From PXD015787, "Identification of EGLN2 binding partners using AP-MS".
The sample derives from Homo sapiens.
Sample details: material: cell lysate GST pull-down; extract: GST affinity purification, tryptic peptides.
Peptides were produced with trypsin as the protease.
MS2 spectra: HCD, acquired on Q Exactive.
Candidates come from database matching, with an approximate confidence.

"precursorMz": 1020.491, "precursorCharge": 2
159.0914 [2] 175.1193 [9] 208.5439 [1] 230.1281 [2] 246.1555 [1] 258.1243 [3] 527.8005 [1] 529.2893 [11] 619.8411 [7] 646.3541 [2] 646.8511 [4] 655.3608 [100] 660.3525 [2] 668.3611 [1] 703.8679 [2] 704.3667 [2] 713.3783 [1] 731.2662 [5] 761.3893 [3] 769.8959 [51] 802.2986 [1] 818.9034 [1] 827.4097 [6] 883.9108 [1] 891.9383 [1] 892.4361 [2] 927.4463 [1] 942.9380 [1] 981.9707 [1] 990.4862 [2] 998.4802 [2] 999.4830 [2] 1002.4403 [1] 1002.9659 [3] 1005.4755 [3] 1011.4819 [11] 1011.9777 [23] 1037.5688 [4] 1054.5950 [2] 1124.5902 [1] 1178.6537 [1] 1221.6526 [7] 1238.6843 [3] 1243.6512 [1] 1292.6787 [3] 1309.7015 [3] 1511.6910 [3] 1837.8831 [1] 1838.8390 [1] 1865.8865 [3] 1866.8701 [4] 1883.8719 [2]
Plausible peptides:
1. WAEDGGDAPSPSK(+57.02)RPWAR (70%)
Observed mass: 2038.967 Da
Annotation: 655.3608 y11^2 | 769.8959 y14^2 | 1011.9777 precursor-NH3^2 | 529.2893 y4 | 1011.4819 precursor-H2O^2 | 175.1193 y1 | 619.8411 y10^2 | 1221.6526 y10-NH3 | 827.4097 y15^2 | 731.2662 b7 | 646.8511 y11-NH3^2 | 1037.5688 y8-NH3 | 1309.7015 y11 | 258.1243 b2 | 1292.6787 y11-NH3 | 1511.6910 b14 | 1865.8865 b17 | 761.3893 y14-NH3^2 | 1238.6843 y10 | 646.3541 y11-H2O^2 | 704.3667 y12-NH3^2 | 892.4361 y16^2 isotope | 230.1281 a2 | 159.0914 imm W | 703.8679 y12-H2O^2 | 1054.5950 y8 | 818.9034 y15-NH3^2 | 802.2986 b8 | 668.3611 y5-NH3 | 927.4463 y17^2 | 891.9383 y16^2 | 246.1555 y2 | 1124.5902 y9-NH3